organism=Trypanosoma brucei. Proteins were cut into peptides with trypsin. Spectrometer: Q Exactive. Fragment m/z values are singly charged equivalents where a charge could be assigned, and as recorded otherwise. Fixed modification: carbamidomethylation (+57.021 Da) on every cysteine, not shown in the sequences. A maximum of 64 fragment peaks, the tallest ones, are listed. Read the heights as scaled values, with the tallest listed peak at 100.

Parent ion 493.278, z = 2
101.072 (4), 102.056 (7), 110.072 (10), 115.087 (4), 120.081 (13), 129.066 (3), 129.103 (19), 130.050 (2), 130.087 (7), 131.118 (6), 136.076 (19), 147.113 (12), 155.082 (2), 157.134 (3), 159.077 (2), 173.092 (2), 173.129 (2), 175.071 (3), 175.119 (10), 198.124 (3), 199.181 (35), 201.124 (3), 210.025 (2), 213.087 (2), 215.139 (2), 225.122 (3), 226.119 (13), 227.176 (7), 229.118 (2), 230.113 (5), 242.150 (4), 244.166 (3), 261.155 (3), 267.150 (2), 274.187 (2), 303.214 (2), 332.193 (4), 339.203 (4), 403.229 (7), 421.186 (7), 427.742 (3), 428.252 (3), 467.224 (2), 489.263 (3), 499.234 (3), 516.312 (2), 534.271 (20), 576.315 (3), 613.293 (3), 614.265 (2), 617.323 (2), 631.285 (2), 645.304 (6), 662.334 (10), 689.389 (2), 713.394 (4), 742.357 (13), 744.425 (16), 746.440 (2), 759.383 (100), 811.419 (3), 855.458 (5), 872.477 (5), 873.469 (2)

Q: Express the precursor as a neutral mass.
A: Taking the proton mass 1.00728 off the m/z and then multiplying by 2 gives 984.541 Da.

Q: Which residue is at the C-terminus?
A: Lysine [K].

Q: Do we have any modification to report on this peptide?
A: None to report.

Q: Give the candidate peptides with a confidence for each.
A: ILPQLCNK 99%

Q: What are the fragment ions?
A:
m/z 101.072: Imm-Q
m/z 129.103: y1-H2O
m/z 130.087: y1-NH3
m/z 147.113: y1
m/z 198.124: int PQ-CO
m/z 199.181: a2
m/z 226.119: int PQ
m/z 227.176: b2
m/z 242.150: int QL
m/z 261.155: y2
m/z 339.203: int LPQ
m/z 421.186: y3
m/z 499.234: int PQLC
m/z 534.271: y4
m/z 645.304: y5-NH3
m/z 662.334: y5
m/z 742.357: y6-NH3
m/z 759.383: y6

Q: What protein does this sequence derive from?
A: Lysophospholipase, putative (Tb08.11J15.160, D6XM23), residues 204 to 211.